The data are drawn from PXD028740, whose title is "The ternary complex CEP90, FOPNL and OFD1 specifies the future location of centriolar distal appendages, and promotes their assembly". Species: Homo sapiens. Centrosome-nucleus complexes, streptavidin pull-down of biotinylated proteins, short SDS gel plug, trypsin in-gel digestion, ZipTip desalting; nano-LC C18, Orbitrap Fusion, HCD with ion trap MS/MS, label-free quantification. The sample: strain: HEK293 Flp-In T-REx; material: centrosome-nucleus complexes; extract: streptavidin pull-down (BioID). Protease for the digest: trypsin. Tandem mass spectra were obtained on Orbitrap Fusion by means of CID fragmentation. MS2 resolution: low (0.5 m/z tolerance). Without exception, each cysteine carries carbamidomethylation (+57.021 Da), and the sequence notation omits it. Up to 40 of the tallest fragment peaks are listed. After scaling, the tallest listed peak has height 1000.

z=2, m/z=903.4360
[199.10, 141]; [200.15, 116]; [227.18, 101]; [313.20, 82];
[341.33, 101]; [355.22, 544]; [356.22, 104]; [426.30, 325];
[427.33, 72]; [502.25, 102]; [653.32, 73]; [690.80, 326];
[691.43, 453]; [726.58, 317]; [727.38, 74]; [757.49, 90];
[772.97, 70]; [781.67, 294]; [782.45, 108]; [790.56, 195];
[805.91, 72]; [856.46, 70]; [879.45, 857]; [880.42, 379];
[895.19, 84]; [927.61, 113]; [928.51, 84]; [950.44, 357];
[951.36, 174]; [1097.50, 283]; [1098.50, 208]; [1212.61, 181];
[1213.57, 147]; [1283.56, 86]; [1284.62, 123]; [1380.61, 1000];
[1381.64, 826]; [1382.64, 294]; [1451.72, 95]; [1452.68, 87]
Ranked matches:
1. LIQAPADFAPECFNGR: secure
Modifications: only the fixed ones; Error: +0.4 ppm; Matched intensity: 83%; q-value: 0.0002; Source protein: DNA-directed RNA polymerase I subunit RPA34 (POLR1G, O15446); Position in protein: 44-59; Species: Homo sapiens
Explained peaks: a_2 = 199.10; b_2 = 227.18; b_3 = 355.22; b_3 13C = 356.22; b_4 = 426.30; b_4 13C = 427.33; y_5 = 653.32; y_12++ = 690.80; b_7-H2O = 691.43; y_13++ = 726.58; y_14++ = 790.56; b_8 = 856.46; y_7 = 879.45; y_7 13C = 880.42; b_9 = 927.61; b_9 13C = 928.51; y_8 = 950.44; y_8 13C = 951.36; y_9 = 1097.50; y_9 13C = 1098.50; y_10 = 1212.61; y_10 13C = 1213.57; y_11 = 1283.56; y_12 = 1380.61; y_12 13C = 1381.64; y_13 = 1451.72; y_13 13C = 1452.68